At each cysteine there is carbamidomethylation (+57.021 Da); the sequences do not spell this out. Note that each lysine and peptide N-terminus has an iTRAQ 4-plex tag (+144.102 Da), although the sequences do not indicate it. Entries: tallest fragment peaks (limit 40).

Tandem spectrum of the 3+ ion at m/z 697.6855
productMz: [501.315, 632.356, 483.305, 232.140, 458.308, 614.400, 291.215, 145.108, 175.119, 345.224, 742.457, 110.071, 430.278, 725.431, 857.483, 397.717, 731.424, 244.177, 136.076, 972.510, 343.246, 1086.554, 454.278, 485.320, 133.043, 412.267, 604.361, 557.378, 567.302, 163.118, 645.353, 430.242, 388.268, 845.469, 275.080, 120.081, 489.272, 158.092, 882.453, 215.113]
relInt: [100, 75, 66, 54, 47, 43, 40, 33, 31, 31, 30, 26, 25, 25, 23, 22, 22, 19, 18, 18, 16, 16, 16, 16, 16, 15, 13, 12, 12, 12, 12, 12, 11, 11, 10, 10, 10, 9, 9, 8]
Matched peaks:
| m/z | ion |
|---|---|
| 175.119 | y1 |
| 232.140 | y2 |
| 345.224 | y3 |
| 458.308 | y4 |
| 557.378 | y5 |
| 614.400 | y6 |
| 742.457 | y7 |
| 857.483 | y8 |
| 972.510 | y9 |
| 1086.554 | y10 |
| 244.177 | b1 |
| 343.246 | b2 |
| 430.278 | b3 |
| 501.315 | b4 |
| 632.356 | b5 |
| 731.424 | b6 |
| 845.469 | b7 |
| 158.092 | y1-NH3 |
| 215.113 | y2-NH3 |
| 725.431 | y7-NH3 |
| 412.267 | b3-H2O |
| 483.305 | b4-H2O |
| 604.361 | a5 |
| 275.080 | int(NC) |
| 133.043 | imm. C(cam) |
| 145.108 | whole tag |
Top hit: VVSAMVNCNDDQGVLLGR [0.99]
Mods: only the fixed ones
Matched intensity: 77%
Bond coverage: 17 of 17
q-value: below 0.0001
Source protein: Protein-glutamine gamma-glutamyltransferase 2 (Tgm2, P21981)
Order not shown by the fragments: none

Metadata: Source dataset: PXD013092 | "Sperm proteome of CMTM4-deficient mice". The sample was taken from Mus musculus. Digest: trypsin. The measurements were made on Q Exactive.